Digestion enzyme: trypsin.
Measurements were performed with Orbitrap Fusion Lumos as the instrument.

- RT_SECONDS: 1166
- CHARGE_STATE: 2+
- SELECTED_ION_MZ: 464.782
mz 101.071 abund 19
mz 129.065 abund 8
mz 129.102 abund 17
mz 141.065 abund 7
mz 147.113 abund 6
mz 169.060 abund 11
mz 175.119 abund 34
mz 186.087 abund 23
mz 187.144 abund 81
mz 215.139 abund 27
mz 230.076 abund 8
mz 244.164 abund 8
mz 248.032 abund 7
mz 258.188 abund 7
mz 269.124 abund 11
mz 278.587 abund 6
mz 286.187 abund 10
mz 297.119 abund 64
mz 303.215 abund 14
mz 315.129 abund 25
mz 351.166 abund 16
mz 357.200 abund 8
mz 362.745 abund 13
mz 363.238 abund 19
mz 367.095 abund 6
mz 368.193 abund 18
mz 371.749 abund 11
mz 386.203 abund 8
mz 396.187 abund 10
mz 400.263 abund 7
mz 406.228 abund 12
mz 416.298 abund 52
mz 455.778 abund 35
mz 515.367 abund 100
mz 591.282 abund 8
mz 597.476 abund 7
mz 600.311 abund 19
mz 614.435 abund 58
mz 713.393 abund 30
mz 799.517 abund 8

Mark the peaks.
imm Q at 101.071 | b2-H2O at 169.060 | y1 at 175.119 | internal GQ at 186.087 | y4++ at 258.188 | y2-NH3 at 286.187 | b3-H2O at 297.119 | y2 at 303.215 | b3 at 315.129 | y6-NH3++ at 363.238 | y6++ at 371.749 | b4-H2O at 396.187 | y7++ at 400.263 | y3 at 416.298 | precursor-H2O++ at 455.778 | y4 at 515.367 | y5 at 614.435 | y7 at 799.517

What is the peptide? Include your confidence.
EGQVVLKR (prob. 99%)

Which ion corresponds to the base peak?
Ion y4 is the peak at m/z 515.367: the last 4 residues (VLKR), charge 1+.

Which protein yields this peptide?
YD repeat-containing protein (Fjoh_3729, A5FDH8), residues 817 to 824; the same sequence is also encoded elsewhere (other genes: 1).

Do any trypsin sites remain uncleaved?
Yes, 1; the enzyme did not cut after K7.